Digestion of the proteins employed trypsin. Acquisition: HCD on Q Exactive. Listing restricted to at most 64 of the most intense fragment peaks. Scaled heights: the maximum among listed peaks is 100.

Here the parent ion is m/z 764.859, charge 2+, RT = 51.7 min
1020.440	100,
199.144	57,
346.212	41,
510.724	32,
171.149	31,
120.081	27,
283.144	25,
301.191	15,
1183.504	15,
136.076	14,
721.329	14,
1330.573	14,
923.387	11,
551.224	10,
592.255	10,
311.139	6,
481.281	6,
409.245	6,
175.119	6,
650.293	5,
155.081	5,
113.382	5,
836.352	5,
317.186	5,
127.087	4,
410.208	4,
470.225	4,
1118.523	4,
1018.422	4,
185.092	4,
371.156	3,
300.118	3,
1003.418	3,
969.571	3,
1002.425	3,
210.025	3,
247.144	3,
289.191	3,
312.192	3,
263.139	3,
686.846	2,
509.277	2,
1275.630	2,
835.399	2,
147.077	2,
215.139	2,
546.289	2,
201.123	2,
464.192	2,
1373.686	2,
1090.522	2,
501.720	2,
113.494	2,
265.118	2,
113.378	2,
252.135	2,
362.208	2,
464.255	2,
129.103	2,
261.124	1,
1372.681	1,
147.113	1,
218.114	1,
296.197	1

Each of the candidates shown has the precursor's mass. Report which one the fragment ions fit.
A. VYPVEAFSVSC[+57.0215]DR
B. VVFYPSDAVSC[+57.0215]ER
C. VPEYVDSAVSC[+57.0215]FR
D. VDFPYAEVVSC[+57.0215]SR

Answer: B

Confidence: secure
Explained peaks: imm F at 120.081, imm Y at 136.076, a2 at 171.149, y1 at 175.119, int PS at 185.092, b2 at 199.144, int VF at 247.144, int YP at 261.124, int FY-CO at 283.144, int PSD at 300.118, int FY at 311.139, b3 at 346.212, int PSDA at 371.156, int VFY at 410.208, y3 at 464.192, int PSDAV at 470.225, a4 at 481.281, y9-H2O++ at 501.720, b4 at 509.277, y9++ at 510.724, y4 at 551.224, y10++ at 592.255, y5 at 650.293, y6 at 721.329, y7 at 836.352, y8 at 923.387, y9-H2O at 1002.425, y9-NH3 at 1003.418, y9 at 1020.440, y10 at 1183.504, y11 at 1330.573